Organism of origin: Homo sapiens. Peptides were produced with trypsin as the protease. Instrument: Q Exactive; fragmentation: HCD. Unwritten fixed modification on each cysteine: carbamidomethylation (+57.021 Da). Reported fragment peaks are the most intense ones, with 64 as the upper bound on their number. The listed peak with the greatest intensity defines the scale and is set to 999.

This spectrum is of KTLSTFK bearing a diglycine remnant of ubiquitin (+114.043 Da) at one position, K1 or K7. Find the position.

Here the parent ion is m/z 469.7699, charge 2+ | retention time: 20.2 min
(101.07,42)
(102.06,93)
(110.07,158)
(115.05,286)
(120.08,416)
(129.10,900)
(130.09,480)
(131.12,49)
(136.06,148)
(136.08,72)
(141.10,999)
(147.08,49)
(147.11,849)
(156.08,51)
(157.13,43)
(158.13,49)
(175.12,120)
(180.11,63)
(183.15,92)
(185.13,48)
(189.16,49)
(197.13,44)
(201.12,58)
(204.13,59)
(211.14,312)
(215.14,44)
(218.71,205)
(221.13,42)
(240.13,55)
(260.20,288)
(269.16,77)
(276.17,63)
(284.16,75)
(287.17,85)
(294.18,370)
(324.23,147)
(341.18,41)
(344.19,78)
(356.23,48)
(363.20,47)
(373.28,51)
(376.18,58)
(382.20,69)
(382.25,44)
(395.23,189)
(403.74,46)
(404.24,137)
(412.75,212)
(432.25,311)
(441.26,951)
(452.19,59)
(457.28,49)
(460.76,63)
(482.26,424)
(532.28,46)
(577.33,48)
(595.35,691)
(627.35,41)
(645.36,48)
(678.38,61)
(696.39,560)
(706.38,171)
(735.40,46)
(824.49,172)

For y1 at 147.11, y5 at 595.35 and y6 at 696.39, K1 gives a match and placement on K7 gives none. The site of modification is K1; the peptide is K[GG]TLSTFK.

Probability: 0.99
Ion assignments:
imm F 120.08
y1-H2O 129.10
y1-NH3 130.09
y1 147.11
y2-H2O 276.17
y2 294.18
b2 344.19
y3 395.23
b3 457.28
parent-H2O 2+ 460.76
y4 482.26
y5-H2O 577.33
y5 595.35
b5-H2O 627.35
b5 645.36
y6-H2O 678.38
y6 696.39